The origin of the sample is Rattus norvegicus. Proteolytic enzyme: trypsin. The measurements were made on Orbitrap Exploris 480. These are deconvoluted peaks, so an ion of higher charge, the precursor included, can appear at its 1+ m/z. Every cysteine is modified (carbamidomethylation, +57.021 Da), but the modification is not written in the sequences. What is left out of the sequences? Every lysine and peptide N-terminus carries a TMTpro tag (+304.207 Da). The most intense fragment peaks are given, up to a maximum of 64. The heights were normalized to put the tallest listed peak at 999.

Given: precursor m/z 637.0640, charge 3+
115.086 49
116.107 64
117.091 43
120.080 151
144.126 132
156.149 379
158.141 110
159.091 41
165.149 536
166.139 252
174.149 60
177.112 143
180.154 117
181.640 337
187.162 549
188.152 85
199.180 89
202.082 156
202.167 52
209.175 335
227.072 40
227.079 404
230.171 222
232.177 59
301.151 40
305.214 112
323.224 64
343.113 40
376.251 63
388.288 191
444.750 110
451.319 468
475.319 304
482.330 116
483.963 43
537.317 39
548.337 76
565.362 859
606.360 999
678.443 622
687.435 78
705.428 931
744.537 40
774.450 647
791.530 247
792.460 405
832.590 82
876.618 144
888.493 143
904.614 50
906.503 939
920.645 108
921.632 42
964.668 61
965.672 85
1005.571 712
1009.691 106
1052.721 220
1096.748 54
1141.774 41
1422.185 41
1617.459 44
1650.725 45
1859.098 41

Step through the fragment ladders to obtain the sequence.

Given a precursor m/z of 637.0640 and a charge of 3+, the neutral mass equals 1908.170 Da.

Stepping through the y ions from the C-terminus, beginning from water plus a proton (19.018):
y1 451.319: +432.301 = K(+304.21)
y2 565.362: +114.043 = N
y3 678.443: +113.081 = L/I
y4 791.530: +113.087 = L/I
y5 904.614: +113.084 = L/I
Subtracting the last y ion from MH+: 1004.56 = residues left unassigned

b series read N-terminus first; origin at a proton (1.007):
b1 376.251: +375.244 = A with the terminal +304.21
b2 475.319: +99.068 = V
b3 606.360: +131.041 = M
b4 705.428: +99.068 = V
b5 792.460: +87.032 = S
b6 906.503: +114.043 = N
b7 1005.571: +99.068 = V

Result: AVMVSNVLLINK, 1908.173 Da (calculated). The mass differences alone cannot distinguish L from I.

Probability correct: 0.99
Assigned peaks:
| m/z | ion |
|---|---|
| 202.08 | SN internal |
| 301.15 | VSN internal |
| 305.21 | intact tag |
| 376.25 | b(1)+ |
| 451.32 | y(1)+ |
| 475.32 | b(2)+ |
| 548.34 | y(2)-NH3+ |
| 565.36 | y(2)+ |
| 606.36 | b(3)+ |
| 678.44 | y(3)+ |
| 705.43 | b(4)+ |
| 774.45 | b(5)-H2O+ |
| 791.53 | y(4)+ |
| 792.46 | b(5)+ |
| 888.49 | b(6)-H2O+ |
| 904.61 | y(5)+ |
| 906.50 | b(6)+ |
| 1005.57 | b(7)+ |